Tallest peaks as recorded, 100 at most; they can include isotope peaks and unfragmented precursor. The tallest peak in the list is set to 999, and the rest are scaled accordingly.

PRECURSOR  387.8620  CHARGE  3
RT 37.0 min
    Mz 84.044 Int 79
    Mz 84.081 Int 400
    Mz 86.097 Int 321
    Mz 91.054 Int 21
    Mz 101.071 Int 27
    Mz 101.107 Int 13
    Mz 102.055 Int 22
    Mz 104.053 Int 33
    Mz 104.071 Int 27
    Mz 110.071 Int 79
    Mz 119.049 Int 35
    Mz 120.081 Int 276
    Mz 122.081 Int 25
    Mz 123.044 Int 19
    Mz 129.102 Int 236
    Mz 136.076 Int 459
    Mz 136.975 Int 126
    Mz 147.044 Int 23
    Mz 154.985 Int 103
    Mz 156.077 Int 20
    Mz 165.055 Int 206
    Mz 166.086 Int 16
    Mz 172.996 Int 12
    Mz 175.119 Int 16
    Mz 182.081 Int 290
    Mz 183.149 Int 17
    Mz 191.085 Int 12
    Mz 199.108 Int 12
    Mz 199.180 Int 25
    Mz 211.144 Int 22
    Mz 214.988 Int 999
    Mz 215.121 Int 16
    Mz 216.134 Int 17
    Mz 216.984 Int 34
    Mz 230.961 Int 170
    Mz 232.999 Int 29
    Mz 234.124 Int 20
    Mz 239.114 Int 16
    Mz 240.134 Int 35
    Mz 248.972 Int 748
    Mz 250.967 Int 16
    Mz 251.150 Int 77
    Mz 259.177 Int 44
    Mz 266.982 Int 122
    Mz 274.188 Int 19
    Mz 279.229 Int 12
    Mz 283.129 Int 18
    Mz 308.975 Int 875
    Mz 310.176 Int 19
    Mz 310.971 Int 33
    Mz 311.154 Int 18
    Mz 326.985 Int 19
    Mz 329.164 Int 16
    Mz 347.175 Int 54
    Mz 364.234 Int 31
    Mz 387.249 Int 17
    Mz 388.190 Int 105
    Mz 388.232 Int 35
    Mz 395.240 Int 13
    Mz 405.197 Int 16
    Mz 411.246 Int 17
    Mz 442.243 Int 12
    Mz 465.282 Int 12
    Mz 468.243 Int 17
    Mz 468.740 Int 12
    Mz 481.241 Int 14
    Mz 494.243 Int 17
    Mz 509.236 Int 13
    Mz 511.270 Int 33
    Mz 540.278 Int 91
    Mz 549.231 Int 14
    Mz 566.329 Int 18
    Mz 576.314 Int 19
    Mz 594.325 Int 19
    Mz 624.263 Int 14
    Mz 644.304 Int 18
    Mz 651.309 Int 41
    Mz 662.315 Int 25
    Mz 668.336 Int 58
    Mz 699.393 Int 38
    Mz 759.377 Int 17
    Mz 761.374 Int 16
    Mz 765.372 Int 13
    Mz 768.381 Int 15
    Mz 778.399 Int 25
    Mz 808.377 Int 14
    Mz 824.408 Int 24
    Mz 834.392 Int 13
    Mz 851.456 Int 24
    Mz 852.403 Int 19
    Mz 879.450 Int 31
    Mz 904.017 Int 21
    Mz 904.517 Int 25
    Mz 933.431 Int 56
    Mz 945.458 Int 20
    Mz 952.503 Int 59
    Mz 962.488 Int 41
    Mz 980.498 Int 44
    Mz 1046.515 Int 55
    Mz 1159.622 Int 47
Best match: KSMFQRTTY
Estimated confidence: near certain
Elemental formula: C51H80N14O15S | Precursor mass error: -0.6 ppm | Bond coverage: 7 of 8 | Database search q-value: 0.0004 | Protein: Eukaryotic translation initiation factor 3 subunit L (EIF3L, Q9Y262) | Taxon: Homo sapiens | Order taken from the database: K1-S2
Explained peaks:
84.044,Imm-Q-NH3
84.081,Imm-K-NH3
101.071,Imm-Q
101.107,a1
104.053,Imm-M
120.081,Imm-F
136.076,Imm-Y
182.081,y1
199.108,b2-NH3
216.134,b2
239.114,b4-NH3++
283.129,y2
329.164,b3-H2O
347.175,b3
494.243,b4
540.278,y4
651.309,y5-NH3
668.336,y5
761.374,b6-NH3
778.399,b6
851.456,a7
879.450,b7
952.503,a8
962.488,b8-H2O
980.498,b8

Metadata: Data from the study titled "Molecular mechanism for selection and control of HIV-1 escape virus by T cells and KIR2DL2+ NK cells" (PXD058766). Organisms in this study: Homo sapiens and Human immunodeficiency virus 1. Recorded for this sample: strain: CD4.221-C*12:02; material: B lymphoblastoid cells; treatment: HIV-1 NL4-3 PolV472A infection; genotype: virus Pol V472A mutant; time: 3 days post infection; extract: HLA class I peptides (W6/32 immunoprecipitation); fraction: even fraction pool. No protease step here; the peptides were measured undigested. Mass spectrometer: Q Exactive HF.